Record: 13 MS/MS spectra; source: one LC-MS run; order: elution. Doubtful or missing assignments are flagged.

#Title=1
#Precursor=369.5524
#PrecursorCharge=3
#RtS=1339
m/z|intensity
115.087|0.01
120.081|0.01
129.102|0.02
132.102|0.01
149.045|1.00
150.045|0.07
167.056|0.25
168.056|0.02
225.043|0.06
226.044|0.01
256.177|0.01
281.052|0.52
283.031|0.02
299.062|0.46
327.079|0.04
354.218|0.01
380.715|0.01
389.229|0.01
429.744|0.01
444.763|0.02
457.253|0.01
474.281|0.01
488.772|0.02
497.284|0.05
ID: RPQLHQKSI
Estimated probability: 55%
Next best: something else, 45%
Peak annotations:
132.102  y1
354.218  a3
380.715  b6²⁺
444.763  b7²⁺

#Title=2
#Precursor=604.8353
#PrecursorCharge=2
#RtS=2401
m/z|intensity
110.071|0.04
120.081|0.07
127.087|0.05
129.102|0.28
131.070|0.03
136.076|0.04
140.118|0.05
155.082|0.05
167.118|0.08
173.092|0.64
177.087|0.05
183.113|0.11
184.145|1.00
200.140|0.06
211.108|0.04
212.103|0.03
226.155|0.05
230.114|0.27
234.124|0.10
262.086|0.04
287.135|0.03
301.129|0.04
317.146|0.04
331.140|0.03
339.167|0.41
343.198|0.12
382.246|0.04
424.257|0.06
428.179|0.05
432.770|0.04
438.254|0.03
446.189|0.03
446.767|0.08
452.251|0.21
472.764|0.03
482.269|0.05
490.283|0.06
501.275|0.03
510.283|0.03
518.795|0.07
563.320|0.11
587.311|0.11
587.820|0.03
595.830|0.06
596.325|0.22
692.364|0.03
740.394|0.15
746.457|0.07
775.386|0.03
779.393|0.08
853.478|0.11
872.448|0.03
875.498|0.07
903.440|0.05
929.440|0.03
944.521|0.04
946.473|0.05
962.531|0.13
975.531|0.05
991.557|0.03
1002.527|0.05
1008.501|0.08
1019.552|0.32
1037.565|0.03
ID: no peptide assigned

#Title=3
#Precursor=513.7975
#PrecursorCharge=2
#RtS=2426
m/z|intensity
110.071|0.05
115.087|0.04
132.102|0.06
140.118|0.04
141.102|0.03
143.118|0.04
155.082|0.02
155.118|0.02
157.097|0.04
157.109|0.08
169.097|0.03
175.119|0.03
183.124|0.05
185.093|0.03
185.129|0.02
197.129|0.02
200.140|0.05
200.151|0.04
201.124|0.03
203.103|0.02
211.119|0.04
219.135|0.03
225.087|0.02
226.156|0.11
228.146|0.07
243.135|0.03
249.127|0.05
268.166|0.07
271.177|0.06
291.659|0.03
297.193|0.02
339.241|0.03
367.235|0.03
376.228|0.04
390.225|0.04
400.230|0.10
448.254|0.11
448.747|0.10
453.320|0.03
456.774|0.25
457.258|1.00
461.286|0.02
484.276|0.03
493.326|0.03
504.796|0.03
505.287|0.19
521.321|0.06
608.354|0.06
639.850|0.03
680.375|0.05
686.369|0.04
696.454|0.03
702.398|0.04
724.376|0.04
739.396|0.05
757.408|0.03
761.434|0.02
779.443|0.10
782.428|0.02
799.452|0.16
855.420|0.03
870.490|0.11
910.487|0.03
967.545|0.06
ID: RAPPVSMRL
Estimated probability: 99%
Share of listed intensity explained: 29% | Bond coverage: 7 of 8 | Species: Homo sapiens
Peak annotations:
132.102  y1
200.151  a2
211.119  b2-NH3
228.146  b2
271.177  y2-NH3
400.230  y7²⁺
448.254  b8²⁺
493.326  a5
504.796  precursor-H2O²⁺
505.287  precursor-NH3²⁺
521.321  b5
608.354  b6
702.398  y6
739.396  b7
782.428  y7-NH3
799.452  y7
870.490  y8

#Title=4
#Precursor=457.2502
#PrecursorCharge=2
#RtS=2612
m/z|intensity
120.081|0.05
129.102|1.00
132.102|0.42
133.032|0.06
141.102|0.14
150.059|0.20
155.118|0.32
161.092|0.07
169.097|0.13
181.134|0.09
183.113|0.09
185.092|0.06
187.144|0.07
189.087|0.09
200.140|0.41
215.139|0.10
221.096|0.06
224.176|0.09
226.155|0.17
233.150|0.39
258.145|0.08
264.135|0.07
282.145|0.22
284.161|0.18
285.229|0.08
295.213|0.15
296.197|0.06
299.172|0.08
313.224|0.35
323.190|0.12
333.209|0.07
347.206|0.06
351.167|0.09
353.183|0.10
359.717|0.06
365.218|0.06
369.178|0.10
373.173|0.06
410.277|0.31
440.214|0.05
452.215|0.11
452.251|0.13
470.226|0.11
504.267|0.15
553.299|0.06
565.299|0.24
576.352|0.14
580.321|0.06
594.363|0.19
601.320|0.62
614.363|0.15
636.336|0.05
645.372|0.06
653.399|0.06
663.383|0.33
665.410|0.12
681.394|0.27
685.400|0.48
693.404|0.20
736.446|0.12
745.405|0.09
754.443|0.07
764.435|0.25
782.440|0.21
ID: APARPSLAM
Estimated probability: 55%
Next best: something else, 45%
Peak annotations:
141.102  a2
150.059  y1
169.097  b2
221.096  y2
347.206  b7²⁺
580.321  b6
665.410  a7
693.404  b7
736.446  a8
745.405  y7
764.435  b8
Probable co-eluting peptide: KLAPPSSTL [z=2] - y1 132.102, y2 233.150, b3 313.224, b4 410.277, y5 504.267, b6 594.363, y6 601.320, b7 681.394, b8 782.440

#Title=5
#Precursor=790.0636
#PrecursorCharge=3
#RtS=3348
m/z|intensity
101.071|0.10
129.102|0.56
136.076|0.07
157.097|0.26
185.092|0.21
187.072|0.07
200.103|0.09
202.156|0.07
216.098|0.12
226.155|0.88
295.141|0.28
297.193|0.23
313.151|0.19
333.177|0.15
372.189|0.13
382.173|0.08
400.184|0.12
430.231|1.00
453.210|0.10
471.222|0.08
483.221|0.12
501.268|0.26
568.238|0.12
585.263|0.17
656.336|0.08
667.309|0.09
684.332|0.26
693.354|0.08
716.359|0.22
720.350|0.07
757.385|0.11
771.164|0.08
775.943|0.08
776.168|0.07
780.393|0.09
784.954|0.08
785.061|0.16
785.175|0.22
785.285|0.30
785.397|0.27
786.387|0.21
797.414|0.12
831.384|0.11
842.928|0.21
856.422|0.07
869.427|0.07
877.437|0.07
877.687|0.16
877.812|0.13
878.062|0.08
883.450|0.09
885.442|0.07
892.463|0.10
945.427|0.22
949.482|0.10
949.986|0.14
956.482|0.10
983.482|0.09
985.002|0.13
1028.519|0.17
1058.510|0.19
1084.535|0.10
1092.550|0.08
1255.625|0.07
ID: no peptide assigned

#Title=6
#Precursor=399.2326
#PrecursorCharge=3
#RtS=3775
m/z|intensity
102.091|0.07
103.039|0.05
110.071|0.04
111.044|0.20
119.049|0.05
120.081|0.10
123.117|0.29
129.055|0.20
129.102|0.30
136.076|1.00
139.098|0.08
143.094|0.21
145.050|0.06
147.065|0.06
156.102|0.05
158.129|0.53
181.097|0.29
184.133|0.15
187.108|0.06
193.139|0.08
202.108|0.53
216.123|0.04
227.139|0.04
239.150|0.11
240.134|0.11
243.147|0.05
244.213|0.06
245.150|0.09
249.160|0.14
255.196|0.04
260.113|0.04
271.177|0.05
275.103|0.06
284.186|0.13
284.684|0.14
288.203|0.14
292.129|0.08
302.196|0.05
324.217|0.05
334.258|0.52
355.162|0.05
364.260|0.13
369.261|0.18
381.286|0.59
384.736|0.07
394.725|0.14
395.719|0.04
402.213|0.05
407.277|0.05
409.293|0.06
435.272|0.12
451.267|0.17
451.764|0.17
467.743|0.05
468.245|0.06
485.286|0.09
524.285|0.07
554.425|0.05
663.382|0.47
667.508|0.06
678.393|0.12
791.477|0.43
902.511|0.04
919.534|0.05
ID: unknown

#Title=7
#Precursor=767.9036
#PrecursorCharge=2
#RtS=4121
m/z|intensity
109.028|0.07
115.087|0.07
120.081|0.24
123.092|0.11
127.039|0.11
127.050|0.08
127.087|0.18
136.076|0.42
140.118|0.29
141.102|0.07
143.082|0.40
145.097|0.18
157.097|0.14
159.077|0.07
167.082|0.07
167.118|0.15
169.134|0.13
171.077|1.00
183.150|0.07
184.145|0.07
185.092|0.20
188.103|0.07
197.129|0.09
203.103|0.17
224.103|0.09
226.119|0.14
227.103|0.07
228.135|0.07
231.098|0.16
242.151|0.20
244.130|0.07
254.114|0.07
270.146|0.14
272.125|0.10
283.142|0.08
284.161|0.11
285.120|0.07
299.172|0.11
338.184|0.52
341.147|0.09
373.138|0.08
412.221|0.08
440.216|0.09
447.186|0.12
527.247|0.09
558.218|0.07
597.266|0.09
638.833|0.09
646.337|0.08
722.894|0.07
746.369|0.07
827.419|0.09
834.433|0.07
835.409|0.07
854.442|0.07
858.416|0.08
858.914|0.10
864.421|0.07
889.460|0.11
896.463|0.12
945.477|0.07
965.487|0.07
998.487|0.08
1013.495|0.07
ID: no reliable match

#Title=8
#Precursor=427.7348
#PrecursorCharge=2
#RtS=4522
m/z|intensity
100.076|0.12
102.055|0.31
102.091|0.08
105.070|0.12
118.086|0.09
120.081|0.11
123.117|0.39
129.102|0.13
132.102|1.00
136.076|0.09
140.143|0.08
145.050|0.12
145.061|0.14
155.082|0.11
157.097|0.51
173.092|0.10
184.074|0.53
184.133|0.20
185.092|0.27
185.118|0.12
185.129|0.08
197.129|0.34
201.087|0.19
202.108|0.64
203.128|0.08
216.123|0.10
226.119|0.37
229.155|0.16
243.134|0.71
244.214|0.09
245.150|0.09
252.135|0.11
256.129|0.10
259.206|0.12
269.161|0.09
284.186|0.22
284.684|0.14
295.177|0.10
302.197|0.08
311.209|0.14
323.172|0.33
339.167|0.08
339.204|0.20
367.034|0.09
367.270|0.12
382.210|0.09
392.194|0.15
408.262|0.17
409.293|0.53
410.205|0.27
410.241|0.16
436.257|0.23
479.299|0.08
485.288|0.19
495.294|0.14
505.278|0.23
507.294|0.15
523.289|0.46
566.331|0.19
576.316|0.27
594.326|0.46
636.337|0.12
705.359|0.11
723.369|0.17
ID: unknown

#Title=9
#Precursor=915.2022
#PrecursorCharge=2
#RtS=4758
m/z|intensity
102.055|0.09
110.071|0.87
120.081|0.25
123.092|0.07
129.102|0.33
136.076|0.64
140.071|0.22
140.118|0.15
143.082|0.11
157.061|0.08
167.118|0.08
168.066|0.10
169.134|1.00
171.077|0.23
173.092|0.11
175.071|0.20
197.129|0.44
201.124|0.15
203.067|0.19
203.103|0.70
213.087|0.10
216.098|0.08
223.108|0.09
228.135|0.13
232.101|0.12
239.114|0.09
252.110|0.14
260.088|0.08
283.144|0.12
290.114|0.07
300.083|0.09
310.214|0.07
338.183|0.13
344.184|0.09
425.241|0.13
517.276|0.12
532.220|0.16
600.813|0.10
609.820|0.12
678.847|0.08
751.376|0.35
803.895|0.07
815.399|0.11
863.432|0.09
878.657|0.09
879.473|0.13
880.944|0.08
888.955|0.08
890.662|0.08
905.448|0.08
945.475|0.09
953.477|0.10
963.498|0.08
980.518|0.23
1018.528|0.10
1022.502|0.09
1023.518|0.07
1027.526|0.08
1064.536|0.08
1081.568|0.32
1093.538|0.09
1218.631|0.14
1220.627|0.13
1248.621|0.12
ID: no reliable match

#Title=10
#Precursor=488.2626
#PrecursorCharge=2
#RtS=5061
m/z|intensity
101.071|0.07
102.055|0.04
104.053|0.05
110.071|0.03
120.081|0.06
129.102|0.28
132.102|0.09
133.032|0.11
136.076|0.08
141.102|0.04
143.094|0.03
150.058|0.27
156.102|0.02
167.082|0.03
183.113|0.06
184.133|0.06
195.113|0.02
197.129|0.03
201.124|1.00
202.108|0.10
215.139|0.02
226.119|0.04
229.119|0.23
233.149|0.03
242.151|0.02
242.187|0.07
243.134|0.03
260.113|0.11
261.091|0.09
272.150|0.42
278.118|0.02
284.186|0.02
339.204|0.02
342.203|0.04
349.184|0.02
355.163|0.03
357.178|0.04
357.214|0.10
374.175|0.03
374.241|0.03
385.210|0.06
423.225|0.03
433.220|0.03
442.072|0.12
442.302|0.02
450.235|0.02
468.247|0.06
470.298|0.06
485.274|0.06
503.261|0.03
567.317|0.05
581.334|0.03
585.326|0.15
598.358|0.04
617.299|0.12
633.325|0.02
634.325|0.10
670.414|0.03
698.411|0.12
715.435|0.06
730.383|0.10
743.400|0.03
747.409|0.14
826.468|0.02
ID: DLIKDLQM
Estimated probability: 90%
Share of listed intensity explained: 56% | Bond coverage: 6 of 7 | Species: Homo sapiens
Peak annotations:
101.071  imm(Q)
104.053  imm(M)
150.058  y1
201.124  a2
229.119  b2
242.151  int(LQ)
242.187  int(IK)
261.091  y2-NH3
278.118  y2
342.203  b3
357.178  int(DLQ)
357.214  int(IKD)
374.175  y3-NH3
442.302  a4
470.298  b4
485.274  int(KDLQ)
567.317  b5-H2O
585.326  b5
617.299  y5-NH3
634.325  y5
670.414  a6
698.411  b6
730.383  y6-NH3
747.409  y6
826.468  b7

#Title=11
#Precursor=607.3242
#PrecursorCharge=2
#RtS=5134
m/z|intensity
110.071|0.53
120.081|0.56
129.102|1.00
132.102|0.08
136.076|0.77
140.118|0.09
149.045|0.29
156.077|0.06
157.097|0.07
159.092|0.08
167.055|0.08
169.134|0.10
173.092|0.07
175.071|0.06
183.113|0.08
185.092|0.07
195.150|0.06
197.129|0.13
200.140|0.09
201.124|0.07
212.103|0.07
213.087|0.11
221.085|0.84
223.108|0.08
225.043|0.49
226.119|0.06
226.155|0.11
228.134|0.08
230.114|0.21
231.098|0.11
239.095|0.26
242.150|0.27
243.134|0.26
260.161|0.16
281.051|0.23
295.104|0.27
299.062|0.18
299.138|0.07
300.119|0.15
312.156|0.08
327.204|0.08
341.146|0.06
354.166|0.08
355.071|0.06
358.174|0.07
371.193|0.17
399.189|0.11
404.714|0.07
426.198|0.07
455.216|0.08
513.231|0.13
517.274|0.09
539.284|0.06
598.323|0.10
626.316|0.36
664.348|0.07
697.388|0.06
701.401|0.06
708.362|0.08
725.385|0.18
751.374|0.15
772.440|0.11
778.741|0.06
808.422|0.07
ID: SPDVNLVTQQL
Estimated probability: 99%
Share of listed intensity explained: 21% | Bond coverage: 8 of 10 | Species: Homo sapiens
Peak annotations:
132.102  y1
157.097  a2
185.092  b2
242.150  y2-H2O
243.134  y2-NH3
260.161  y2
300.119  b3
371.193  y3-NH3
399.189  b4
513.231  b5
598.323  precursor-H2O²⁺
626.316  b6
697.388  a7
708.362  b7-NH3
725.385  b7
808.422  b8-H2O

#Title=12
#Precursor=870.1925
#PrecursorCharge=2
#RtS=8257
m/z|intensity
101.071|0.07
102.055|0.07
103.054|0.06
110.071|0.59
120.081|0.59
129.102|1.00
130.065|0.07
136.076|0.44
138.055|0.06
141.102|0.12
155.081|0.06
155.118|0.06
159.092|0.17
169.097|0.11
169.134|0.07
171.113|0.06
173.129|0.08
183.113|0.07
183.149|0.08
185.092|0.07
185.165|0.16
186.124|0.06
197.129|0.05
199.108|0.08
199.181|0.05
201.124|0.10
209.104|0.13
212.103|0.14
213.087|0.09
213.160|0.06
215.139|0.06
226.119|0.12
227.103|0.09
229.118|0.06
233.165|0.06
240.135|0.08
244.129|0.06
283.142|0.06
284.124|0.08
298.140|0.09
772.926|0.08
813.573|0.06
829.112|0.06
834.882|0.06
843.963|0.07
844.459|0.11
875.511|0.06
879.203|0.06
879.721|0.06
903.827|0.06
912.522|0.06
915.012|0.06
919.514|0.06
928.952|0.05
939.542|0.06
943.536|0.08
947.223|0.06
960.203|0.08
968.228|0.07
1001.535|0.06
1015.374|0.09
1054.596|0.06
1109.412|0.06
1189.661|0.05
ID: none found

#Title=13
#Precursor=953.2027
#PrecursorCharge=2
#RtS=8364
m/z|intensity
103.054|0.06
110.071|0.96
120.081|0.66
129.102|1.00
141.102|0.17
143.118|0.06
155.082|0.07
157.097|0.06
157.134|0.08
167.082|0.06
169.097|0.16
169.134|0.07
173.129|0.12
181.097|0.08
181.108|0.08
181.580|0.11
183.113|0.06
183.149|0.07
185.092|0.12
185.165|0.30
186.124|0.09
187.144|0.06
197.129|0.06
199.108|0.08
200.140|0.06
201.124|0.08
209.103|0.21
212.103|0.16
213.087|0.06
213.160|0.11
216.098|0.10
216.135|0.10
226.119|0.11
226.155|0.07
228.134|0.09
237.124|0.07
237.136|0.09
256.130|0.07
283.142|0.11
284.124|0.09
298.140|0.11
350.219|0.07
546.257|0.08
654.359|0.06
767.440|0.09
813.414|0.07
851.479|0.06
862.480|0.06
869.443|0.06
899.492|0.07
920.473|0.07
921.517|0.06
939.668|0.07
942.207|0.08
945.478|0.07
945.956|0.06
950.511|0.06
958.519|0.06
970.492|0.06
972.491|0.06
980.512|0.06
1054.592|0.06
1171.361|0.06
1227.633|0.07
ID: no reliable match

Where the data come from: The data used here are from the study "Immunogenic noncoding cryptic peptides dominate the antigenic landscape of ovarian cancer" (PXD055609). Organism of origin: Homo sapiens. The study asks whether HLA class I presents immunogenic cryptic peptides from noncoding genomic regions in ovarian cancer. HLA-I immunopeptidomics combined with RNA sequencing was applied to five metastatic ovarian tumors, and prioritized cryptic peptides were tested for stimulation of autologous CD8+ T cells. The sample: clinical group: metastatic ovarian cancer; extract: HLA class I immunopeptidome. Undigested sample; no protease applied. Spectra were acquired by HCD fragmentation; the instrument was Orbitrap Eclipse.